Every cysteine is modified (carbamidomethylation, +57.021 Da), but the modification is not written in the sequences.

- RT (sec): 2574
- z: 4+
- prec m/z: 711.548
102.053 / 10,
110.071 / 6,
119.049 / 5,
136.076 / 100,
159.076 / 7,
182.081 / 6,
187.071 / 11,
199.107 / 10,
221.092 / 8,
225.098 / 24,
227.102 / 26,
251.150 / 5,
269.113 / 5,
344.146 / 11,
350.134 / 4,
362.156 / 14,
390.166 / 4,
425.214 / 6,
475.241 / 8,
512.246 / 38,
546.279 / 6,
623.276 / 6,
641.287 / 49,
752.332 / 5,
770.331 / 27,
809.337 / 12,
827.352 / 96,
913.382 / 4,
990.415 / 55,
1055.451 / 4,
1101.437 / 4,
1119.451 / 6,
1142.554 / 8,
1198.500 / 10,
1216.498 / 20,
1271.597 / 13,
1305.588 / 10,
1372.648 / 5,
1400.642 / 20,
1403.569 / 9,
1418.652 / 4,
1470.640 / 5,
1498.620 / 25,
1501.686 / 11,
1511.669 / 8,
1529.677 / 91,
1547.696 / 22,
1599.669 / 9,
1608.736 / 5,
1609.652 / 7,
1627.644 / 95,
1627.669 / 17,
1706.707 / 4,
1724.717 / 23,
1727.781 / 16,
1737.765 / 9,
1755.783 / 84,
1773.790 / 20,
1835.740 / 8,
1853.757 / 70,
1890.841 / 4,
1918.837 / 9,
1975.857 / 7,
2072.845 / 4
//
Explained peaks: 990.415 = b9, 1706.707 = b15, 1835.740 = y15-H2O, 1853.757 = y15
Best match: EEALCSTQACPEGWSLWSEWGVCT
Confidence: tentative, 45%
Competing matches: SEGSAVYYCARWGGYYFDYWGQGT - speculative, 15%

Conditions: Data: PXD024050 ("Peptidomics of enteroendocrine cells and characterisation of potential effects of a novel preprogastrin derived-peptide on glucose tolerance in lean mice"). The sample under study is from Mus musculus. Measurement was carried out with no protease digestion. The experiment used Q Exactive as its mass spectrometer.